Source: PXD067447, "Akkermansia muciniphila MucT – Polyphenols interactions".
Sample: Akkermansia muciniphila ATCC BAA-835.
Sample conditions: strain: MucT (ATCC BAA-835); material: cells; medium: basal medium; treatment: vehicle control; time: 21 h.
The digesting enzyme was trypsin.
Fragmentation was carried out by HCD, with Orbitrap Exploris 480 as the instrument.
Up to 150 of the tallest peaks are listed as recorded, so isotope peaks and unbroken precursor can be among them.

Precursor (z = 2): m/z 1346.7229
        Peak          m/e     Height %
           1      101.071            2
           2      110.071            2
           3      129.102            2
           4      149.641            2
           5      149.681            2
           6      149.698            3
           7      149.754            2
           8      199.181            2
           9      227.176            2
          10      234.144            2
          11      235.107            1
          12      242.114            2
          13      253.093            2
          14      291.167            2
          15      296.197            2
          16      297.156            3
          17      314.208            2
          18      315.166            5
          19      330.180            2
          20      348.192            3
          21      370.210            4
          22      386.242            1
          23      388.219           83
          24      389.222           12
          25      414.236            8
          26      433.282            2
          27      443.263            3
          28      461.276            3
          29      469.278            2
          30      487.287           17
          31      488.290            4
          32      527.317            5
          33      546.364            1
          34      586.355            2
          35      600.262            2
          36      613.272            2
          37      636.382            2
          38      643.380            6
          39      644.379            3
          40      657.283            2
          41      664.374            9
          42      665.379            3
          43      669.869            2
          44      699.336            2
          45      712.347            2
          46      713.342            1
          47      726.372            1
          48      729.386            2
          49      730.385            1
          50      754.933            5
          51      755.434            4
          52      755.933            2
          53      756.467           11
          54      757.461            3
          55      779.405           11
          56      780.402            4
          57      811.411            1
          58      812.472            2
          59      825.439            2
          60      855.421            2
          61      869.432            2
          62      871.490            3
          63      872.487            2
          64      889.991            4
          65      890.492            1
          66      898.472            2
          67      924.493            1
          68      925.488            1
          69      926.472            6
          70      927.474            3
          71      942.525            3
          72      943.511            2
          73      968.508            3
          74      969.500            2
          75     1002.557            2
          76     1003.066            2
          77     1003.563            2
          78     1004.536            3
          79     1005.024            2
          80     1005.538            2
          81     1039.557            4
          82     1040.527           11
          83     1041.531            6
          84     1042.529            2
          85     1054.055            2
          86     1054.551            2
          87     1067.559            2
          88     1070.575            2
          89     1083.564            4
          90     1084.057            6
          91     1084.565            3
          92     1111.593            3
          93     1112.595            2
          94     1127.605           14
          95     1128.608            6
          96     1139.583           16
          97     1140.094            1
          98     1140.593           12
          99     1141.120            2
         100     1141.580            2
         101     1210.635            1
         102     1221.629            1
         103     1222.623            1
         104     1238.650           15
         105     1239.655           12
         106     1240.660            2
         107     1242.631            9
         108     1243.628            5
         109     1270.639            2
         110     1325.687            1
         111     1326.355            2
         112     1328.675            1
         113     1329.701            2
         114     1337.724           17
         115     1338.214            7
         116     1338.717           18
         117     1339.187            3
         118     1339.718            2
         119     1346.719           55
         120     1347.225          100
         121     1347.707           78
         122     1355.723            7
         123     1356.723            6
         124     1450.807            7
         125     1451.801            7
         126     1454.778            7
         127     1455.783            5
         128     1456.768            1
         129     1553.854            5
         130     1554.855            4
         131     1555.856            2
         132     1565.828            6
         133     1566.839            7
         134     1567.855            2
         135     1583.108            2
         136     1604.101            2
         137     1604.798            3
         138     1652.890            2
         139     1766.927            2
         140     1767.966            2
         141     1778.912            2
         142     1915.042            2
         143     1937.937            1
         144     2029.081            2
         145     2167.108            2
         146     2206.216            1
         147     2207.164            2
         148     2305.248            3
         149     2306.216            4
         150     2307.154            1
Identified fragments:
- y2, 234.144
- y3, 291.167
- y4, 388.219
- y5, 487.287
- y6, 586.355
- y7, 643.380
- y8, 756.467
- y9, 871.490
- y10, 942.525
- y12, 1070.575
- y13, 1127.605
- y14, 1242.631
- y15, 1355.723
- y16, 1454.778
- y17, 1553.854
- y21, 2029.081
- y22 2+, 1083.564
- b3, 315.166
- b4, 414.236
- b5, 527.317
- b6, 664.374
- b7, 779.405
- b8, 926.472
- b9, 1040.527
- b10, 1139.583
- b11, 1238.650
- b12, 1337.724
- b13, 1450.807
- b14, 1565.828
- b21 2+, 1054.055
- b23, 2305.248
- y1-H2O, 129.102
- y4-H2O, 370.210
- y5-H2O, 469.278
- b3-H2O, 297.156
- b11-NH3, 1221.629
- a4, 386.242
- a6, 636.382
- a8, 898.472
- a10, 1111.593
- prec 2+, 1346.719
- int PGS, 242.114
- int HD, 253.093
- int VVP, 296.197
- imm(Q), 101.071
- imm(H), 110.071
- y4 iso1, 389.222
- y5 iso1, 488.290
- y7 iso1, 644.379
- b6 iso1, 665.379
- b7 iso1, 780.402
- y9 iso1, 872.487
- b8 iso1, 927.474
- b9 iso1, 1041.531
- b9 iso2, 1042.529
- b21 2+ iso1, 1054.551
- y22 2+ iso1, 1084.057
- y22 2+ iso2, 1084.565
- a10 iso1, 1112.595
- y13 iso1, 1128.608
- b10 iso1, 1140.593
- b11-NH3 iso1, 1222.623
- b11 iso1, 1239.655
- b11 iso2, 1240.660
- y14 iso1, 1243.628
- b12 iso1, 1338.717
- b12 iso2, 1339.718
- prec 2+ iso1, 1347.225
- y15 iso1, 1356.723
- b13 iso1, 1451.801
- y16 iso1, 1455.783
- y17 iso1, 1554.855
- y17 iso2, 1555.856
- b14 iso1, 1566.839
- b14 iso2, 1567.855
Peptide call: VSQVIHDFNVVVIDGGAADLGVVPGSK
Posterior probability: 0.99
Modified residues: none
Chemical formula: C120H194N32O38
Calculated monoisotopic mass: 2691.4232 Da
Share of listed intensity explained: 73%
Bond coverage: 22 of 26
Protein: Uncharacterized protein (Amuc_1229, B2URG9)
Location: 183-209
Order not shown by the fragments: V1-Q3, G16-A17, S26-K27